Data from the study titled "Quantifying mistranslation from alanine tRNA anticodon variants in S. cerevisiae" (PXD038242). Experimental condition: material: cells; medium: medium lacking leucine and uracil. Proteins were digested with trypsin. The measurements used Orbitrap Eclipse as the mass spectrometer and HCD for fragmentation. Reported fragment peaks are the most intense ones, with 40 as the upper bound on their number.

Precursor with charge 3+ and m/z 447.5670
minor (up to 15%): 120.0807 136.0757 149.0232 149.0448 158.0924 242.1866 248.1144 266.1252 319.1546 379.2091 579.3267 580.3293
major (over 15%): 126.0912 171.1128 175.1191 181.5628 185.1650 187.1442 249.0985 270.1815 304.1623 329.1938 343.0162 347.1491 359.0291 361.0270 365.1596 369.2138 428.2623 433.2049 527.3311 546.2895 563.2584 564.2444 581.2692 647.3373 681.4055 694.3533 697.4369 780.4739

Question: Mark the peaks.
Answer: 158.0924: y1-NH3+, 175.1191: y1+, 248.1144: b2-H2O+, 249.0985: b2-NH3+, 266.1252: b2+, 304.1623: y2+, 379.2091: b3+, 433.2049: y3+, 546.2895: y4+, 563.2584: b5-H2O+, 564.2444: b5-NH3+, 581.2692: b5+, 647.3373: y5+, 694.3533: b6+

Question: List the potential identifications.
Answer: QHLSDITLEER (prob. 99%)

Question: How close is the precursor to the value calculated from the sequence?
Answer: We calculate m/z 447.5650, so the error is +4.5 ppm.

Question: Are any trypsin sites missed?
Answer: Missed sites: 0.

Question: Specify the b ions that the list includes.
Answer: b2, b3, b5 and b6.